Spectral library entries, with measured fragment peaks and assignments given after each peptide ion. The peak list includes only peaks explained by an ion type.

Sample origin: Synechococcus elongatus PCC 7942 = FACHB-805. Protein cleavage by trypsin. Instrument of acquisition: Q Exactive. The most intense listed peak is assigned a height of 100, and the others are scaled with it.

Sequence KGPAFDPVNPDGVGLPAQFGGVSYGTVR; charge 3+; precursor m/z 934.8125
101.071 13 imm(Q)
120.081 7 imm(F)
155.081 3 internal GP
169.097 17 b2-NH3
169.133 6 internal PV-CO
175.119 13 y1
186.123 8 b2
197.128 3 internal PV
200.103 4 internal AQ
213.087 17 internal DP
214.118 3 internal VN
226.119 4 internal GPA
270.108 28 internal PDG
297.155 36 internal PAQ
311.171 9 internal PVN
369.177 5 internal PDGV
384.151 4 internal NPDG
398.203 4 b8-NH3^2+
426.198 9 internal DPVN
431.192 6 internal PAFD
432.256 7 y4
444.224 8 internal PAQF
501.281 6 b5
539.282 3 internal PDGVGL
576.794 8 y11-H2O^2+
595.320 7 y5
598.292 13 b12^2+
616.308 23 b6
669.843 12 y13^2+
676.335 5 b14^2+
682.351 21 y6
713.362 3 b7
781.418 4 y7
812.429 17 b8
838.440 11 y8
895.462 42 y9
909.446 4 b9-NH3
926.471 47 b9
1042.530 40 y10
1138.546 3 b11
1153.561 7 y11-NH3
1170.588 13 y11
1195.572 11 b12
1241.623 10 y12
1294.641 5 b13
1320.674 3 y13-H2O
1321.658 4 y13-NH3
1338.679 100 y13
1351.663 10 b14
1464.746 14 b15
1508.783 8 y15
P(correct): 99%